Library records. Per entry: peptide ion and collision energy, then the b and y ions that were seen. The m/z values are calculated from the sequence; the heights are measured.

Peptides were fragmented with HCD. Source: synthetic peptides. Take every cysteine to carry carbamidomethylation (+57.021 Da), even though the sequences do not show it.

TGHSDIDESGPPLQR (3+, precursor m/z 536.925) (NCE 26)
159.076 6 "b2"
175.119 75 "y1"
249.601 4 "b5++"
257.161 31 "y4++"
296.135 33 "b3"
303.178 44 "y2"
305.687 999 "y5++"
334.198 178 "y6++"
363.656 113 "b7++"
377.714 77 "y7++"
383.167 24 "b4"
416.262 56 "y3"
428.178 94 "b8++"
442.235 5 "y8++"
471.694 57 "b9++"
498.194 96 "b5"
500.204 44 "b10++"
513.314 805 "y4"
548.731 25 "b11++"
610.367 813 "y5"
611.278 157 "b6"
667.389 442 "y6"
726.305 286 "b7"
754.421 269 "y7"
855.348 235 "b8"
883.463 36 "y8"
942.380 87 "b9"
999.401 220 "b10"

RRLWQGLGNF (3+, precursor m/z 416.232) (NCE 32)
166.086 872 "y1"
306.690 40 "b4++"
370.719 114 "b5++"
399.230 999 "b6++"
455.772 306 "b7++"
484.283 505 "b8++"
541.304 584 "b9++"
612.373 20 "b4"
797.453 55 "b6"

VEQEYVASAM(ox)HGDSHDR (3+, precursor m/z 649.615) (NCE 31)
175.119 320 "y1"
229.118 475 "b2"
290.146 44 "y2"
357.177 158 "b3"
412.176 170 "y7++"
485.693 77 "y8++"
486.219 140 "b4"
514.237 361 "y4"
521.212 156 "y9++"
564.728 442 "y10++"
600.247 999 "y11++"
629.264 76 "y5"
649.781 704 "y12++"
686.285 410 "y6"
731.312 479 "y13++"
795.834 347 "y14++"
823.344 381 "y7"
859.863 213 "y15++"
924.384 121 "y16++"
970.380 117 "y8"
1041.417 87 "y9"
1124.493 44 "b10"
1128.449 179 "y10"
1199.486 216 "y11"
1298.554 55 "y12"

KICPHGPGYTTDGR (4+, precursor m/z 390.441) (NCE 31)
174.087 8 "y3++"
175.119 148 "y1"
224.611 34 "y4++"
232.140 999 "y2"
242.186 17 "b2"
318.668 63 "b5++"
347.167 959 "y3"
395.705 11 "b7++"
402.217 57 "b3"
424.216 367 "b8++"
448.215 525 "y4"
505.747 74 "b9++"
549.263 57 "y5"
636.329 88 "b5"
693.350 93 "b6"
847.424 44 "b8"